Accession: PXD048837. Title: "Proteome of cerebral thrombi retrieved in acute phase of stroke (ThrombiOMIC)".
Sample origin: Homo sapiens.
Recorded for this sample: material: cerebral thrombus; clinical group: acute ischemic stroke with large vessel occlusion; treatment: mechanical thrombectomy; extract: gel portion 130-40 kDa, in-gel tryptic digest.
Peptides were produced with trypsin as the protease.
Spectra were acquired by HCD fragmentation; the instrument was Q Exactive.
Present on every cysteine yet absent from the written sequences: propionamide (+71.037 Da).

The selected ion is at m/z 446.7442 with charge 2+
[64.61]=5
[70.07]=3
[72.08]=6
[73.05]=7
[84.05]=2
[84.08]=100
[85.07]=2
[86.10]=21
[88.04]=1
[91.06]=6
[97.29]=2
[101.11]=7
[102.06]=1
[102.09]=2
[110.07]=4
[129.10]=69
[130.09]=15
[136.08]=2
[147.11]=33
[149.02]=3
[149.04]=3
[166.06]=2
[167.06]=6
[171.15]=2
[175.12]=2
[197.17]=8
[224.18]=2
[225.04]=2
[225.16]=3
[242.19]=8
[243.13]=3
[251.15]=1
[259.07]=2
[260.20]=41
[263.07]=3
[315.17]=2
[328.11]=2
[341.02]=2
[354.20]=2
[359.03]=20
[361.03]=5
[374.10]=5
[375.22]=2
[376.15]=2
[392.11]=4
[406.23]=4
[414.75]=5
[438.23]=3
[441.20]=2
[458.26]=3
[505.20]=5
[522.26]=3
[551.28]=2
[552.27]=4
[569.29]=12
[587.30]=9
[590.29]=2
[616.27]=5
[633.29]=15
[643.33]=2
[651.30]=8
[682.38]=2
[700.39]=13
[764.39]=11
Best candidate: KLEM(+15.99)DLK
How sure: 99%
Modifications: oxidation on M4
Molecular formula: C38H69N9O13S
Monoisotopic mass: 891.4736 Da
Precursor mass error: +0.3 ppm
Explained intensity: 77%
Bonds covered: 6 of 6
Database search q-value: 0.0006
From protein: Myosin-9 (MYH9, P35579)
Residues: 1614-1620
Marked peaks: imm(E-H2O) = 84.05 | imm(K-NH3) = 84.08 | imm(L/I) = 86.10 | imm(D) = 88.04 | a(1) = 101.11 | imm(E) = 102.06 | y(1)-H2O = 129.10 | y(1)-NH3 = 130.09 | y(1) = 147.11 | b(2)-H2O = 224.18 | b(2)-NH3 = 225.16 | b(2) = 242.19 | y(2) = 260.20 | b(3)-NH3 = 354.20 | internal-EM(+15.99)D-H2O = 374.10 | y(3) = 375.22 | internal-M(+15.99)DL = 376.15 | internal-EM(+15.99)D = 392.11 | p-CH4SO^2 = 414.75 | p-NH3^2 = 438.23 | y(4)-CH4SO = 458.26 | internal-LEM(+15.99)D = 505.20 | y(4) = 522.26 | b(5)-CH4SO = 569.29 | y(5)-CH4SO = 587.30 | b(5)-NH3 = 616.27 | b(5) = 633.29 | y(5) = 651.30 | b(6)-CH4SO = 682.38 | y(6)-CH4SO = 700.39 | y(6) = 764.39